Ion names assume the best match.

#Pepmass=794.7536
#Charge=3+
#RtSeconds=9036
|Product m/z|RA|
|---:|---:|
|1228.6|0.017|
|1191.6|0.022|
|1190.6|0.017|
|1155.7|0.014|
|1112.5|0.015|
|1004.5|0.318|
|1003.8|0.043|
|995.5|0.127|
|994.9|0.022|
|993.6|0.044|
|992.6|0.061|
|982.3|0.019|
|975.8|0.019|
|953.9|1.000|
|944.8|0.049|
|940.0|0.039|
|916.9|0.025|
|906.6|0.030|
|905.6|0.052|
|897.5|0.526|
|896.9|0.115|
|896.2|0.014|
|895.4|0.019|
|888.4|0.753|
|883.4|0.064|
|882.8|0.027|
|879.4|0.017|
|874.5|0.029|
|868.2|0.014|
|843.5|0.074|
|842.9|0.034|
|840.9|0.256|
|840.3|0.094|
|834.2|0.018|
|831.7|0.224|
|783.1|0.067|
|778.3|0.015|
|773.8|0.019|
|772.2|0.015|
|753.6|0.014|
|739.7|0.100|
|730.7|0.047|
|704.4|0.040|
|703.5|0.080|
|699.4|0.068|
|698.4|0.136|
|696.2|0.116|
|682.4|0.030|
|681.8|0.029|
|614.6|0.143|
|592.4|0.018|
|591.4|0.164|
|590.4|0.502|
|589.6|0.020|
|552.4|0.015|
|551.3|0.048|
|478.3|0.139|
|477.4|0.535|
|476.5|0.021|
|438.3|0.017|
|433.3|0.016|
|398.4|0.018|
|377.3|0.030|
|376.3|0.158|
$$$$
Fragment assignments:
* 376.3 = y1
* 477.4 = y2
* 590.4 = y3
* 703.5 = y4
* 905.6 = y6
* 992.6 = y7
* 1155.7 = y8
* 842.9 = y13 2+
* 916.9 = y14 2+
* 551.3 = b3
* 698.4 = b4
* 1112.5 = b8
* 614.6 = b9 2+
* 696.2 = b10 2+
* 739.7 = b11 2+
* 840.3 = b13 2+
* 896.9 = b14 2+
* 953.9 = b15 2+
* 377.3 = y1 iso1
* 478.3 = y2 iso1
* 552.4 = b3 iso1
* 591.4 = y3 iso1
* 699.4 = b4 iso1
* 704.4 = y4 iso1
* 906.6 = y6 iso1
* 993.6 = y7 iso1
Likeliest peptide: [+229.1629]-AHIFPMADDYSDSLITK[+229.1629] (confident)
Elemental formula: C102[13C]8H170N22[15N]2O32S; Precursor error: +2.0 ppm; Cleavages seen: 10 of 16; Observed mass: 2381.239 Da

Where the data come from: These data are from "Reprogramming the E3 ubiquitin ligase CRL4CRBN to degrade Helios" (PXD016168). Derived from Homo sapiens. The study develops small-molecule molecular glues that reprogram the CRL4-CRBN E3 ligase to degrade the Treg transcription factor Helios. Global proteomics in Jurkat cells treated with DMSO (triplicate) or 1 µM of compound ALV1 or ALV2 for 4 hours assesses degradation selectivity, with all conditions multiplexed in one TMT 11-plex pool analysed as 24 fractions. Sample conditions: run type: fraction series; strain: Jurkat; material: cells; health: T-cell acute lymphoblastic leukemia cell line; time: 4 hours; tmt channels: vehicle (DMSO) x3, ALV1 1 µM, ALV2 1 µM; fraction: 5. Enzyme used for proteolysis: trypsin. Mass spectrometer: Orbitrap Fusion Lumos. Fragmentation method: CID. Fragment masses are of low resolution, good to about 0.5 m/z.